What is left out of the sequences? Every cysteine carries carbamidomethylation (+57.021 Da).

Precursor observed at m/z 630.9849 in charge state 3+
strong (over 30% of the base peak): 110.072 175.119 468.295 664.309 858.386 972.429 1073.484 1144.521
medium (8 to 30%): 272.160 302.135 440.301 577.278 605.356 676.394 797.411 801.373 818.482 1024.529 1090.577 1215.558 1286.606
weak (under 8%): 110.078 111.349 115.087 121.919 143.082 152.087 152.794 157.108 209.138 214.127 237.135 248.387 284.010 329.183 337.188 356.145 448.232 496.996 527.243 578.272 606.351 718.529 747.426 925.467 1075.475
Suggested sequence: RTPIHAAATNGHSECLR - high
Elemental formula: C77H127N29O25S; Precursor error: +2.6 ppm; Share of listed intensity explained: 76%; Species: Homo sapiens; Neutral mass: 1889.933 Da; Order taken from the database: R1-I4, C15-L16
Peak annotations:
175.12: y1 +R
448.23: y3 +CL
577.28: y4 +E
664.31: y5 +S
801.37: y6 +H
858.39: y7 +G
972.43: y8 +N
1073.48: y9 +T
1144.52: y10 +A
1215.56: y11 +A
1286.61: y12 +A
468.30: b4
605.36: b5 +H
676.39: b6 +A
747.43: b7 +A
1090.58: b11
157.11: y1-H2O
440.30: a4
115.09: AA-CO internal
143.08: AA internal
110.07: H immonium

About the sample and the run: organism=Homo sapiens. The sample: strain: HEK293T; material: cells; method: Q Exactive, data-dependent MS/MS. Cleavage enzyme: trypsin. Fragmentation | HCD.